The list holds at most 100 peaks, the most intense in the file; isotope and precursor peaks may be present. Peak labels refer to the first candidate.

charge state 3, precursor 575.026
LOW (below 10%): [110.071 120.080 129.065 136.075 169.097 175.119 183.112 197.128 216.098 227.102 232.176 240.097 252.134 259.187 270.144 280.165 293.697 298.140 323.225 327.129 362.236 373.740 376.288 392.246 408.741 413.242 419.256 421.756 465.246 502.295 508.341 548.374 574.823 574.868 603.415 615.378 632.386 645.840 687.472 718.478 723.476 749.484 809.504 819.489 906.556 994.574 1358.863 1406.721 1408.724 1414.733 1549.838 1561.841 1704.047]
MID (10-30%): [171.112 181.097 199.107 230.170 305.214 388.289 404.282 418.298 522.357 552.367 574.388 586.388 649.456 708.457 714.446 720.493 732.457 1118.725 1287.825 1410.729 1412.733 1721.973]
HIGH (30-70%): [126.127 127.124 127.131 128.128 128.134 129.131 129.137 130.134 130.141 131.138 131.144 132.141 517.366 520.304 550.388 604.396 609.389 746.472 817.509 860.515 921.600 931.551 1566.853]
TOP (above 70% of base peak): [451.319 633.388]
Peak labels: 451.319 (y_1 +K(tmtpro)), 522.357 (y_2 +A), 609.389 (y_3 +S), 708.457 (y_4 +V), 809.504 (y_5 +T), 906.556 (y_6 +P), 362.236 (b_1 +(tmtpro)-G), 419.256 (b_2 +G), 520.304 (b_3 +T), 633.388 (b_4 +I), 746.472 (b_5 +L), 817.509 (b_6 +A), 502.295 (b_3-H2O), 615.378 (b_4-H2O), 718.478 (a_5), 252.134 (int APT-H2O), 270.144 (int APT), 305.214 (tag ion), 126.127 (reporter), 127.124 (reporter), 127.131 (reporter), 128.128 (reporter), 128.134 (reporter), 129.131 (reporter), 129.137 (reporter), 130.134 (reporter), 130.141 (reporter), 131.138 (reporter), 131.144 (reporter), 132.141 (reporter)
Peptide candidates: {"(tmtpro)-GGTILAPTVSAK(tmtpro)": 0.99}
PTMs: a TMTpro tag on the N-terminus and a TMTpro tag on K12
Explained intensity: 59%
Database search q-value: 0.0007
Protein match: Probable ATP-dependent RNA helicase DDX46 (Ddx46, Q569Z5)
Species: Mus musculus
Precursor neutral mass: 1722.056 Da

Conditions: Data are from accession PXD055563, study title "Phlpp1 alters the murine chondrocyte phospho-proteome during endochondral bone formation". Sample organism: Mus musculus. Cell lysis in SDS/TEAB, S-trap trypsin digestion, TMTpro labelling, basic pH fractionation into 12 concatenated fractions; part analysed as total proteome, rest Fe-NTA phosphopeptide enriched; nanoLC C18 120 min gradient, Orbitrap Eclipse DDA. The proteins had been digested by trypsin.